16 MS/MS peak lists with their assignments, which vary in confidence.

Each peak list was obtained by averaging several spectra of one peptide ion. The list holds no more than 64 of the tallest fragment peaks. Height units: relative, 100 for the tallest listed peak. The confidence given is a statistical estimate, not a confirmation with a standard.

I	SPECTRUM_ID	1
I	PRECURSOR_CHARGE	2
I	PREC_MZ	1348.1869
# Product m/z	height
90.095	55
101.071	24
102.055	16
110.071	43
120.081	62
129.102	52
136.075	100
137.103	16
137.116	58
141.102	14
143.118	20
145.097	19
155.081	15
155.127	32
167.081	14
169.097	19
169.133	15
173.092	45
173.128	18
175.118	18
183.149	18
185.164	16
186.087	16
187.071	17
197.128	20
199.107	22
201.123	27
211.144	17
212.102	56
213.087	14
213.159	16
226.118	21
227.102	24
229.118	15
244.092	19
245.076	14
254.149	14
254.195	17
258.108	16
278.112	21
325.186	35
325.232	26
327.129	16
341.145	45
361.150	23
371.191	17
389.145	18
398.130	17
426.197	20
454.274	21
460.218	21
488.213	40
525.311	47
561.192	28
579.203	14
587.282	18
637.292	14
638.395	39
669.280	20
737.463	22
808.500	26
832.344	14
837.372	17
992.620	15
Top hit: TAVGDEGGYAPNLGSNAEALAVIAEAVK(+8)
Estimated probability: 90%
Modifications: a heavy SILAC label on K28 | Matched intensity: 40% | Backbone bonds with an ion: 10 of 27 | Protein's organism: Escherichia coli
Interpreted peaks:
m/z 102.055: imm(E)
m/z 136.075: imm(Y)
m/z 137.116: y1-18
m/z 145.097: a2
m/z 155.081: b2-18
m/z 155.127: y1
m/z 173.092: b2
m/z 244.092: EGG internal
m/z 254.149: b3-18
m/z 254.195: y2
m/z 278.112: GGY internal
m/z 325.186: PNL internal
m/z 325.232: y3
m/z 371.191: AEAV internal
m/z 426.197: b5-18
m/z 454.274: y4
m/z 525.311: y5
m/z 638.395: y6
m/z 669.280: b8-18
m/z 737.463: y7
m/z 808.500: y8
m/z 832.344: b9-18
m/z 992.620: y10

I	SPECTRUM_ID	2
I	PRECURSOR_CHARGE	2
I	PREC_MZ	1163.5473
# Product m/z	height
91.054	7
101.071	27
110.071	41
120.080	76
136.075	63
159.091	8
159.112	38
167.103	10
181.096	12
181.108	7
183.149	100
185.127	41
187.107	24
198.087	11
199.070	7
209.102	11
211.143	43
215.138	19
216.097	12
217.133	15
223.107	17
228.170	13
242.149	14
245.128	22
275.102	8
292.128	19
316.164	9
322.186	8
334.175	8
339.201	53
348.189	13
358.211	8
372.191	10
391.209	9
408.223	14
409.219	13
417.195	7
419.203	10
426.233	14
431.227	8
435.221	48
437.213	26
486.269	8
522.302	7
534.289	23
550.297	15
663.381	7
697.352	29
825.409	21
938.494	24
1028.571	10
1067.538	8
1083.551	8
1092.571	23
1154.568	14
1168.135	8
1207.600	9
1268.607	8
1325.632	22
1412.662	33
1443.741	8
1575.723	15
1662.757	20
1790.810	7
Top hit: SVFPIQ(deam)SYSGNSELQYVSYR(cit)
Estimated probability: 35%
Could also be: SVFPIQSYSGN(deam)SELQYVSYR(cit) - 30%; SVFPIQSYSGNSELQ(deam)YVSYR(cit) - 20%
The peaks do not settle the modification site.
Protein's organism: Escherichia coli
Interpreted peaks for the first candidate:
m/z 101.071: imm(Q)
m/z 120.080: imm(F)
m/z 136.075: imm(Y)
m/z 159.112: a2
m/z 187.107: b2
m/z 316.164: b3-18
m/z 334.175: b3
m/z 358.211: FPI internal
m/z 431.227: b4

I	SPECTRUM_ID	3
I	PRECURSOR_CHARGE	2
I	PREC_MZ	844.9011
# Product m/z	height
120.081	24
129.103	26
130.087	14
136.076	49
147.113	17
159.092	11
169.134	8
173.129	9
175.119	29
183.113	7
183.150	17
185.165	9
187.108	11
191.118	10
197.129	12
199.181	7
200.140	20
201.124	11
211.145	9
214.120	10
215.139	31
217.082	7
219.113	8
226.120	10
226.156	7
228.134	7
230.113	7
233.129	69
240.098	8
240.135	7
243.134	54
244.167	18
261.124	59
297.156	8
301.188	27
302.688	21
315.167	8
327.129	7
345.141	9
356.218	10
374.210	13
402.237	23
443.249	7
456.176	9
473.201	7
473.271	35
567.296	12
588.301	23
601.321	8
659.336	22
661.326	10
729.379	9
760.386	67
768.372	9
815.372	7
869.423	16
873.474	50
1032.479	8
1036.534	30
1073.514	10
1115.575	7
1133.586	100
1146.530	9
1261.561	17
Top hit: GSLGIDNYTLYMADR
Estimated probability: 90%
Modifications: none | Matched intensity: 13% | Backbone bonds with an ion: 7 of 14
Interpreted peaks:
m/z 136.076: imm(Y)
m/z 175.119: y1
m/z 240.135: b3-18
m/z 297.156: b4-18
m/z 315.167: b4
m/z 768.372: y6
m/z 869.423: y7
m/z 1032.479: y8
m/z 1146.530: y9
m/z 1261.561: y10

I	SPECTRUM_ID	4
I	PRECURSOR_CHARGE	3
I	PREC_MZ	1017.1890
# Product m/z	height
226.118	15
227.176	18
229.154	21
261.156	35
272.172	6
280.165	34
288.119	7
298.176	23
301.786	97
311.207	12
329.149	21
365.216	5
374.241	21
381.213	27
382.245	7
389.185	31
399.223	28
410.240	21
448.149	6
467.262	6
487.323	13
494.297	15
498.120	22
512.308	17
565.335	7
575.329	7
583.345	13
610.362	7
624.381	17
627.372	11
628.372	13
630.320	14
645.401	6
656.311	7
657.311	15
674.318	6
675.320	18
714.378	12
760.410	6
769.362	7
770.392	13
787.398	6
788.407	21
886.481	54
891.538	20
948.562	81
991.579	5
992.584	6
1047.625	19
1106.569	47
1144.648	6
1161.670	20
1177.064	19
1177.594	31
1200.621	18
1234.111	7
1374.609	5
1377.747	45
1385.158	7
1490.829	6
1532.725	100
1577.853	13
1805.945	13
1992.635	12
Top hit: LAPSLTLGC(cam)GSWGGNSISENVGPK(carb)HLINK
Estimated probability: 60%
Interpreted peaks:
m/z 261.156: y2
m/z 374.241: y3
m/z 487.323: y4
m/z 565.335: b6-18
m/z 583.345: b6
m/z 624.381: y5
m/z 1234.111: y23^2

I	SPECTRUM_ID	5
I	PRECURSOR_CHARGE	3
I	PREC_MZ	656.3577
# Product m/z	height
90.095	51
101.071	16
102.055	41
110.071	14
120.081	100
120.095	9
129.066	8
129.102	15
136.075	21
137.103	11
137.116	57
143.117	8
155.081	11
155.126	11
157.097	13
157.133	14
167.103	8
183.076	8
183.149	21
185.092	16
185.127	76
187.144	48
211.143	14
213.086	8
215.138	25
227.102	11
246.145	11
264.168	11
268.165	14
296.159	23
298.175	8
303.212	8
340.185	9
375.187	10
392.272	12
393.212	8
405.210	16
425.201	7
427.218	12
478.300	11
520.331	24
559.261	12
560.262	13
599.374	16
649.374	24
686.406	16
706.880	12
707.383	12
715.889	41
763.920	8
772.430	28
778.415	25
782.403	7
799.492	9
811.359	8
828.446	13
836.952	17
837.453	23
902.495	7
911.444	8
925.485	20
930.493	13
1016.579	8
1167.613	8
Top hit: QALELPR(+10)ELFEEQAKR
Estimated probability: 60%
Interpreted peaks:
m/z 101.071: a1
m/z 102.055: imm(E)
m/z 120.081: imm(F)
m/z 183.076: b2-17
m/z 296.159: b3-17
m/z 303.212: y2
m/z 425.201: b4-17
m/z 706.880: y11^2
m/z 707.383: y11^2+i
m/z 930.493: b8-17

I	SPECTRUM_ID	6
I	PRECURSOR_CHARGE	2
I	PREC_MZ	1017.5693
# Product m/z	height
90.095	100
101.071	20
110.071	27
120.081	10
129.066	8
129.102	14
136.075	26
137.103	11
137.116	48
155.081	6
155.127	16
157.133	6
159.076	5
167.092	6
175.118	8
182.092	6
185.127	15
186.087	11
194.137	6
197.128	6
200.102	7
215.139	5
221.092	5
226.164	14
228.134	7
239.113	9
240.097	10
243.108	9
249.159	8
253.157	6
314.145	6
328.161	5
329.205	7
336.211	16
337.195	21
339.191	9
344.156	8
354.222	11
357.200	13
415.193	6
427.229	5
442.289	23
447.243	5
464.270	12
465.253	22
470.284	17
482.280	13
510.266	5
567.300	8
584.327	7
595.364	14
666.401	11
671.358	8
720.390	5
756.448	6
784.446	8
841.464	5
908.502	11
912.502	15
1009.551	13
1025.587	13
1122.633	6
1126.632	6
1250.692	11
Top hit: K(+8)GYINSLGALTGGQALQQAK(+8)
Estimated probability: 99%
Modifications: a heavy SILAC label on K1 and a heavy SILAC label on K20 | Matched intensity: 69% | Backbone bonds with an ion: 16 of 19 | Protein's organism: Escherichia coli
Interpreted peaks:
m/z 101.071: imm(Q)
m/z 129.066: GA internal
m/z 136.075: imm(Y)
m/z 137.116: y1-18
m/z 155.127: y1
m/z 157.133: AL-28 internal
m/z 159.076: TG internal
m/z 185.127: AL internal
m/z 186.087: GQ internal
m/z 194.137: b2
m/z 197.128: LT-18 internal
m/z 200.102: QA internal
m/z 215.139: LT internal
m/z 221.092: GY internal
m/z 226.164: y2
m/z 228.134: IN internal
m/z 243.108: GGQ internal
m/z 314.145: GGQA internal
m/z 328.161: QQA internal
m/z 329.205: a3
m/z 336.211: y3-18
m/z 337.195: y3-17
m/z 339.191: b3-18
m/z 344.156: TGGQ internal
m/z 354.222: y3
m/z 357.200: b3
m/z 442.289: a4
m/z 464.270: y4-18
m/z 465.253: y4-17
m/z 470.284: b4
m/z 482.280: y4
m/z 567.300: b5-17
m/z 584.327: b5
m/z 595.364: y5
m/z 666.401: y6
m/z 671.358: b6
m/z 720.390: b15^2
m/z 756.448: a7
m/z 784.446: b7
m/z 841.464: b8
m/z 908.502: y9
m/z 912.502: b9
m/z 1009.551: y10
m/z 1025.587: b10
m/z 1122.633: y11
m/z 1126.632: b11
m/z 1250.692: y13

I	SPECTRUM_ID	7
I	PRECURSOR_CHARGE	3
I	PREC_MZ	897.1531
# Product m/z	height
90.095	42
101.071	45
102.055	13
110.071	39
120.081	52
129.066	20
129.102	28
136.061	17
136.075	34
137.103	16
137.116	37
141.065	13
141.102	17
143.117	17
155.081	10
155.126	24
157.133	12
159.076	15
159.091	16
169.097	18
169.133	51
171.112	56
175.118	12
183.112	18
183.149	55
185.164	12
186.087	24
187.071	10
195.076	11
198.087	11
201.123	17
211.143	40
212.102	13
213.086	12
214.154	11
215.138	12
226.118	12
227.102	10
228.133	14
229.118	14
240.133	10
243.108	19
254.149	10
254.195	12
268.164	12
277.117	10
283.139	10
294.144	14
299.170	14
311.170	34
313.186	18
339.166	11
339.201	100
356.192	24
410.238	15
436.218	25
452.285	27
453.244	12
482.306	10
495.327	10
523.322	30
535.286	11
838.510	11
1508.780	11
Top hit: LGANPVPLQ(deam)LAIGAEEHFTGVVDLVK(deam)
Estimated probability: 60%
Interpreted peaks:
m/z 102.055: imm(E)
m/z 110.071: imm(H)
m/z 120.081: imm(F)
m/z 143.117: a2
m/z 171.112: b2
m/z 214.154: a3
m/z 339.166: b4-17
m/z 356.192: b4
m/z 436.218: b5-17
m/z 453.244: b5
m/z 535.286: b6-17

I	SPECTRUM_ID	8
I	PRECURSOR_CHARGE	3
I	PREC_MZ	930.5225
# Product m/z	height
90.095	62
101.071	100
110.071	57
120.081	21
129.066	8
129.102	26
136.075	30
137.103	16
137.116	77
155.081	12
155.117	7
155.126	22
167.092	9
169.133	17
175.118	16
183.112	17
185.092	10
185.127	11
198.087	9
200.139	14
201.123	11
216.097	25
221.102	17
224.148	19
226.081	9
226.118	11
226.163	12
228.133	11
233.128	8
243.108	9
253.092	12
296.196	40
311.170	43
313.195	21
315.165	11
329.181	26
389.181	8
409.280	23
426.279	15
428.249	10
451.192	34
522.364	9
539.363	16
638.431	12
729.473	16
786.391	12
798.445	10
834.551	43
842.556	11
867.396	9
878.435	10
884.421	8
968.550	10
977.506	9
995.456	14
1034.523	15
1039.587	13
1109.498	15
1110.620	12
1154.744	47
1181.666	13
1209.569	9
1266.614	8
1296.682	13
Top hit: ISQVPTHDVGPYQNVPSK(+8)PVVILSAK(+8)
Estimated probability: 99%
Modifications: a heavy SILAC label on K18 and a heavy SILAC label on K26 | Matched intensity: 59% | Backbone bonds with an ion: 14 of 25 | Protein's organism: Escherichia coli
Interpreted peaks:
m/z 101.071: imm(Q)
m/z 110.071: imm(H)
m/z 136.075: imm(Y)
m/z 137.116: y1-18
m/z 155.126: y1
m/z 183.112: b2-18
m/z 201.123: b2
m/z 226.163: y2
m/z 296.196: PVV internal
m/z 311.170: b3-18
m/z 313.195: y3
m/z 315.165: SQV internal
m/z 329.181: b3
m/z 389.181: PYQ internal
m/z 409.280: PVVI internal
m/z 426.279: y4
m/z 428.249: b4
m/z 451.192: PTHD internal
m/z 522.364: PVVIL internal
m/z 539.363: y5
m/z 638.431: y6
m/z 834.551: y8
m/z 878.435: b8
m/z 977.506: b9
m/z 1034.523: b10
m/z 1154.744: y11
m/z 1181.666: y22^2

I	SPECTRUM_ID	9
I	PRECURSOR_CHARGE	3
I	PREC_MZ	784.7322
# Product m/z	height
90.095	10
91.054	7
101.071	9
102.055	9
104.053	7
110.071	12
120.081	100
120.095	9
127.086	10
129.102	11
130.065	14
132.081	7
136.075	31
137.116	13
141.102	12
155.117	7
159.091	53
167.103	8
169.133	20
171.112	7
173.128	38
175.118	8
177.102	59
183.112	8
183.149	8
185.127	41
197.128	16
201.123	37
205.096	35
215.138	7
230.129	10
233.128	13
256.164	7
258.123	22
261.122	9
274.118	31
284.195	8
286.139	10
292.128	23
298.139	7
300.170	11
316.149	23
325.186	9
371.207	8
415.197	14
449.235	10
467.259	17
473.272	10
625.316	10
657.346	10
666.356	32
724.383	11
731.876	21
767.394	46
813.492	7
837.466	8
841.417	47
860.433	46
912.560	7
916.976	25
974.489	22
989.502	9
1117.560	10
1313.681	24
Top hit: GFSIDLWAMPVQR(+10)PYNPNAR(+10)
Estimated probability: 99%
Modifications: a heavy SILAC label on R13 and a heavy SILAC label on R20 | Matched intensity: 75% | Backbone bonds with an ion: 12 of 19 | Protein's organism: Escherichia coli
Interpreted peaks:
m/z 101.071: imm(Q)
m/z 104.053: imm(M)
m/z 120.081: imm(F)
m/z 136.075: imm(Y)
m/z 159.091: imm(W)
m/z 169.133: PV-28 internal
m/z 173.128: SI-28 internal
m/z 177.102: a2
m/z 183.112: SI-18 internal
m/z 185.127: y1
m/z 197.128: PV internal
m/z 201.123: SI internal
m/z 205.096: b2
m/z 230.129: WA-28 internal
m/z 233.128: PY-28 internal
m/z 256.164: y2
m/z 258.123: WA internal
m/z 261.122: PY internal
m/z 274.118: b3-18
m/z 292.128: b3
m/z 298.139: SID-18 internal
m/z 300.170: LW internal
m/z 316.149: SID internal
m/z 325.186: PVQ internal
m/z 371.207: LWA internal
m/z 415.197: DLW internal
m/z 467.259: y4
m/z 666.356: y11^2
m/z 731.876: y12^2
m/z 767.394: y13^2
m/z 841.417: y7
m/z 860.433: y14^2
m/z 916.976: y15^2
m/z 974.489: y16^2

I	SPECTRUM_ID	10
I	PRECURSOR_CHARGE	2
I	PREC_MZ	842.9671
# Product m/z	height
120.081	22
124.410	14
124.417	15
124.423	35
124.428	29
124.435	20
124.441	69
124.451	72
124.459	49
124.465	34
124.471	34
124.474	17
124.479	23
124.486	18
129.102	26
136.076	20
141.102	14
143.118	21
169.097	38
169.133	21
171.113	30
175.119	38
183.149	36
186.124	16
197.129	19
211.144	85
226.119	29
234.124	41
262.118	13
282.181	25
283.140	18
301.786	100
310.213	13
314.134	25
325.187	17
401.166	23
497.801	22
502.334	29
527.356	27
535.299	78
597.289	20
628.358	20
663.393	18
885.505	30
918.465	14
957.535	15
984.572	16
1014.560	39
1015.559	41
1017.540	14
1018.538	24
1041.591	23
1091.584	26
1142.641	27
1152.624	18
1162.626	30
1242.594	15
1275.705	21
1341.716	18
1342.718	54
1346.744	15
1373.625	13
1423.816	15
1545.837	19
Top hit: NFPALTGQDLTPALVK
Estimated probability: 90%
Modifications: none | Matched intensity: 12% | Backbone bonds with an ion: 5 of 15 | Protein's organism: Escherichia coli
Interpreted peaks:
m/z 120.081: imm(F)
m/z 129.102: y1-18
m/z 234.124: a2
m/z 262.118: b2
m/z 527.356: y5
m/z 984.572: y9
m/z 1041.591: y10
m/z 1142.641: y11
m/z 1423.816: y14

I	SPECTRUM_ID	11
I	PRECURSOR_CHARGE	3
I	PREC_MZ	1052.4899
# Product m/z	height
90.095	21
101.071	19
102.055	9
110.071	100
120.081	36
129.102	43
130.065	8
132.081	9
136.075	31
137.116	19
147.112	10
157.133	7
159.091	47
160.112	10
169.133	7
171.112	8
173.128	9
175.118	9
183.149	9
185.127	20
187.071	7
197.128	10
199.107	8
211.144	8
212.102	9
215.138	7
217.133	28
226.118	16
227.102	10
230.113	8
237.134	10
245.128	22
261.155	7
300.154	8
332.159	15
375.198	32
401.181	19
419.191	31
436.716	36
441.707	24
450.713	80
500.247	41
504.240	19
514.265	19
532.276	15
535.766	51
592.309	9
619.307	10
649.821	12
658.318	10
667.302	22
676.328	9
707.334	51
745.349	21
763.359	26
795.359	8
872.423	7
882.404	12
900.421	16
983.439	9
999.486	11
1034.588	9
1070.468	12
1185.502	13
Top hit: FGSSISGSHVA(me3)IDDIEGAWNSSTQYEGGNK
Estimated probability: 90%
Modifications: trimethylation on A11 | Matched intensity: 33% | Backbone bonds with an ion: 8 of 29 | Protein's organism: Escherichia coli
Interpreted peaks:
m/z 101.071: imm(Q)
m/z 102.055: imm(E)
m/z 110.071: imm(H)
m/z 120.081: imm(F)
m/z 129.102: y1-18
m/z 136.075: imm(Y)
m/z 147.112: y1
m/z 159.091: imm(W)
m/z 261.155: y2
m/z 300.154: IEG internal
m/z 375.198: y4
m/z 504.240: y5
m/z 667.302: y6
m/z 795.359: y7
m/z 983.439: y9
m/z 1070.468: y10

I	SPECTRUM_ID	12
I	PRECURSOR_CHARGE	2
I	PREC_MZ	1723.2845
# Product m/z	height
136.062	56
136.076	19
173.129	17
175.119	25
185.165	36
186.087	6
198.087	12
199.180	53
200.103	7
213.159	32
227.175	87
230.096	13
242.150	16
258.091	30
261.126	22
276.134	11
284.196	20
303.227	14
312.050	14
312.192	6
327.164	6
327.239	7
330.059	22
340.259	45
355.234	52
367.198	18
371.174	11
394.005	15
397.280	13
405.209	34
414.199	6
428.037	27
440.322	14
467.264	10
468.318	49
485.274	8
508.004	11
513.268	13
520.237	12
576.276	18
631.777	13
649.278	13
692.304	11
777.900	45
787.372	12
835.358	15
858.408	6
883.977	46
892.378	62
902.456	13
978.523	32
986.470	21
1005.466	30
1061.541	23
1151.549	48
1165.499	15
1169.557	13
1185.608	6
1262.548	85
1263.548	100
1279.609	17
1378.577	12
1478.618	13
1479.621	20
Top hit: EGT(ph)QKIVGSQPLTYGQSITDPC(cam)LGWEDTER
Estimated probability: 75%
Could also be: EGTQKIVGS(ph)QPLTYGQSITDPC(cam)LGWEDTER - 5%; EGTQKIVGSQPLTY(ph)GQSITDPC(cam)LGWEDTER - 5%
The peaks do not settle the modification site.
Protein's organism: Escherichia coli
Interpreted peaks for the first candidate:
m/z 136.076: imm(Y)
m/z 175.119: y1
m/z 312.192: PLT internal
m/z 371.174: PC(cam)L internal
m/z 405.209: y3
m/z 520.237: y4
m/z 649.278: y5
m/z 835.358: y6
m/z 892.378: y7
m/z 1005.466: y8
m/z 1165.499: y9
m/z 1262.548: y10
m/z 1263.548: y10+i
m/z 1478.618: y12
m/z 1479.621: y12+i

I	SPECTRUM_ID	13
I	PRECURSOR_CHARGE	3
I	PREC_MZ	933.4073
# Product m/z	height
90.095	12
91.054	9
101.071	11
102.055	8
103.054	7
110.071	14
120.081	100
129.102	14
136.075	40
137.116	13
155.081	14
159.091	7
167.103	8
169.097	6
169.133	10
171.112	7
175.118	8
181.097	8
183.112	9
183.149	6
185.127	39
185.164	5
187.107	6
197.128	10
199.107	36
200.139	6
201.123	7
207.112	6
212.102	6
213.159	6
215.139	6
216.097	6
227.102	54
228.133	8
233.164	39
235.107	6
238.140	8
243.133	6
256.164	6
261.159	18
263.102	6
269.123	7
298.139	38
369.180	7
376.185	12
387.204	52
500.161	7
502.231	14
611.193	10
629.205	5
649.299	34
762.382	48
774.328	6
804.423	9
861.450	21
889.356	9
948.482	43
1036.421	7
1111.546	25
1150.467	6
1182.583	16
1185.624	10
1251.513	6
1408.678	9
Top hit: (carb)-FIEAMNDDFNTPEAYSVLFDM(ox)AR(carb)
Estimated probability: 40%
Could also be: (carb)-FIEAM(ox)NDDFNTPEAYSVLFDMAR(carb) - 20%
The peaks do not settle the modification site.
Interpreted peaks for the first candidate:
m/z 102.055: imm(E)
m/z 120.081: imm(F)
m/z 136.075: imm(Y)

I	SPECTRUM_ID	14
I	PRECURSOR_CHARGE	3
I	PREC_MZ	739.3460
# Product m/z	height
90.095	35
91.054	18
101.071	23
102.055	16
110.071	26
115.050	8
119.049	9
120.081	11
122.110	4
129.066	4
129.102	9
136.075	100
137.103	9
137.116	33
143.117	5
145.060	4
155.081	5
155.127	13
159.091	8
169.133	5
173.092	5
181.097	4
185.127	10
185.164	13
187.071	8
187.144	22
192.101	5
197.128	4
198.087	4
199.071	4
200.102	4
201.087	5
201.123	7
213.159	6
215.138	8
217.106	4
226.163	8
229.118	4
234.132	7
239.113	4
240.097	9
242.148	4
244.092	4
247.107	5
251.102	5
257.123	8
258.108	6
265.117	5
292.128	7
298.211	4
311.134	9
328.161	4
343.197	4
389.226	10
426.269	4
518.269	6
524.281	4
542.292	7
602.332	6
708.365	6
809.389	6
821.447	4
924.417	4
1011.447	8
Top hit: TLQQAVQSGEYSDYQEYAK(+8)
Estimated probability: 99%
Modifications: a heavy SILAC label on K19 | Matched intensity: 45% | Backbone bonds with an ion: 10 of 18 | Protein's organism: Escherichia coli
Interpreted peaks:
m/z 101.071: imm(Q)
m/z 102.055: imm(E)
m/z 136.075: imm(Y)
m/z 137.116: y1-18
m/z 155.127: y1
m/z 187.144: a2
m/z 197.128: b2-18
m/z 215.138: b2
m/z 226.163: y2
m/z 328.161: QQA internal
m/z 343.197: b3
m/z 389.226: y3
m/z 518.269: y4
m/z 524.281: b5-18
m/z 542.292: b5
m/z 809.389: y6
m/z 924.417: y7
m/z 1011.447: y8

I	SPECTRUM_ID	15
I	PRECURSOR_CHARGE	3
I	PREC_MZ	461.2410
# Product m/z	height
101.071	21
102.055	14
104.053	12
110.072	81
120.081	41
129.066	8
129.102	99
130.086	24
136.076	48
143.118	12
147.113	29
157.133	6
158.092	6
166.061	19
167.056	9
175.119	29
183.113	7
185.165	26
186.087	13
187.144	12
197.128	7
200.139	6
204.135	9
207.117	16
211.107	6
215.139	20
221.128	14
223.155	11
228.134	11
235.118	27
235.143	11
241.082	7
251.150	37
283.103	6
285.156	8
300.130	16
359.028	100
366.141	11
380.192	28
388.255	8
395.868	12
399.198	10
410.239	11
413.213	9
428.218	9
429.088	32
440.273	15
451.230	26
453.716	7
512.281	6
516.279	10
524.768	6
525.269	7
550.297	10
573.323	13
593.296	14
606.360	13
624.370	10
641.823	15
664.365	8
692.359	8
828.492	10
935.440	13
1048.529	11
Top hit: VPHLNEHDHKR
Estimated probability: 99%
Modifications: none | Matched intensity: 21% | Backbone bonds with an ion: 7 of 10 | Protein's organism: Escherichia coli
Interpreted peaks:
m/z 102.055: imm(E)
m/z 110.072: imm(H)
m/z 158.092: y1-17
m/z 175.119: y1
m/z 197.128: b2
m/z 395.868: y9^3
m/z 428.218: y10^3
m/z 440.273: y3
m/z 524.768: y8^2
m/z 525.269: y8^2+i
m/z 593.296: y9^2
m/z 641.823: y10^2
m/z 692.359: y5
m/z 935.440: y7
m/z 1048.529: y8

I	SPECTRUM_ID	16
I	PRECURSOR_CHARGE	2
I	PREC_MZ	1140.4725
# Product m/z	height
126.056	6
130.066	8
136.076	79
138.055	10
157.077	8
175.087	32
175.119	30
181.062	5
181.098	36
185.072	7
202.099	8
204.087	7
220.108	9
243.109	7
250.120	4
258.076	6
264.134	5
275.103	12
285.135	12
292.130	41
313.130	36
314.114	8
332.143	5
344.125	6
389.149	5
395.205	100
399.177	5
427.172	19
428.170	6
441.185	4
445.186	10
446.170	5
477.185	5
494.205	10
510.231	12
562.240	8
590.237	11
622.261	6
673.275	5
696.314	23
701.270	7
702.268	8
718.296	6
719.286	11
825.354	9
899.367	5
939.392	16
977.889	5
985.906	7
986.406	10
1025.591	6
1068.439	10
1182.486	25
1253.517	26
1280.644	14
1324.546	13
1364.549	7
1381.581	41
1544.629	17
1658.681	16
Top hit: YQW(ox)QNYGAANENEWDGYR
Estimated probability: 99%
Modifications: oxidation on W3 | Matched intensity: 63% | Backbone bonds with an ion: 15 of 17 | Protein's organism: Escherichia coli
Interpreted peaks:
m/z 136.076: imm(Y)
m/z 175.119: y1
m/z 243.109: QN internal
m/z 264.134: a2
m/z 275.103: b2-17
m/z 292.130: b2
m/z 395.205: y3
m/z 445.186: W(ox)QN internal
m/z 494.205: b3
m/z 510.231: y4
m/z 622.261: b4
m/z 696.314: y5
m/z 718.296: b5-18
m/z 719.286: b5-17
m/z 825.354: y6
m/z 899.367: b6
m/z 939.392: y7
m/z 985.906: y16-18^2
m/z 986.406: y16-17^2
m/z 1068.439: y8
m/z 1182.486: y9
m/z 1253.517: y10
m/z 1324.546: y11
m/z 1364.549: y12-17
m/z 1381.581: y12
m/z 1544.629: y13
m/z 1658.681: y14

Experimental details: The sample comes from Escherichia coli. Precursors were fragmented using HCD.